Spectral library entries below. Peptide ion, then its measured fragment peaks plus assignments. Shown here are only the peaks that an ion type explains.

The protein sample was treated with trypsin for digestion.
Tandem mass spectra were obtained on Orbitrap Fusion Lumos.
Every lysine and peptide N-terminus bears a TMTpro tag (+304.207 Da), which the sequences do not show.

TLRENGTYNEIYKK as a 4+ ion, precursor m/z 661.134
136.08	172	Y immonium
305.21	266	intact tag
406.26	139	b1
442.31	206	y2^2
451.32	870	y1
523.85	516	y3^2
580.39	311	y4^2
656.88	305	precursor-NH3^4
657.13	228	precursor-NH3^4 iso1
677.36	236	b9^2
701.93	206	y6^2
741.88	999	b10^2
798.42	447	b11^2
1482.75	298	b10
1595.83	171	b11
1758.89	125	b12
Est. probability: 99%

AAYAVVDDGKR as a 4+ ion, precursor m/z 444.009
136.08	562	Y immonium
305.21	88	intact tag
332.72	299	y3^2
348.26	80	a1
376.25	568	b1
390.24	229	y4^2
419.29	68	a2
447.29	999	b2
447.75	258	y5^2
497.28	641	y6^2
546.82	403	y7^2
582.34	324	y8^2
610.35	550	b3
681.39	290	b4
Est. probability: 99%